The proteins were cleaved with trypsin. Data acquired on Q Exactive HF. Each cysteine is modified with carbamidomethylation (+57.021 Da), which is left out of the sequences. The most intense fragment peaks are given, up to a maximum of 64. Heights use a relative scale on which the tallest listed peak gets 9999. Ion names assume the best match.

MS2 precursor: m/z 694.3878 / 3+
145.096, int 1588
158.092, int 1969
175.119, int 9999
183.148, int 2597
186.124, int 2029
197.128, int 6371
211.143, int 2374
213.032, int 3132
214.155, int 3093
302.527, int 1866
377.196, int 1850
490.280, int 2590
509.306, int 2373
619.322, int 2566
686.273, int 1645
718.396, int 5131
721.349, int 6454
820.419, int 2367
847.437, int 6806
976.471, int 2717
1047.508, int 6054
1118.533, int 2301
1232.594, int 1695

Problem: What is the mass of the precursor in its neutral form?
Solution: Computed: 2080.142 Da. Method: (m/z − 1.00728) × 3.

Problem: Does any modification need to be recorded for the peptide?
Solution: Modifications to report: none.

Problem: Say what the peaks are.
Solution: 175.119 y1 +R, 377.196 y3 +AM, 490.280 y4 +L, 619.322 y5 +E, 718.396 y6 +V, 847.437 y7 +E, 976.471 y8 +E, 1047.508 y9 +A, 1118.533 y10 +A, 1232.594 y11 +N, 158.092 y1-NH3, 509.306 b5-NH3, 214.155 a2, 183.148 int. PL-CO, 186.124 int. GK, 197.128 int. VP, 211.143 int. PL

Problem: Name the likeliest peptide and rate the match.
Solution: {"QIGKVPLLNAAEEVELAMR": "99%"}

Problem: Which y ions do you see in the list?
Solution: y1, y3, y4, y5, y6, y7, y8, y9, y10 and y11.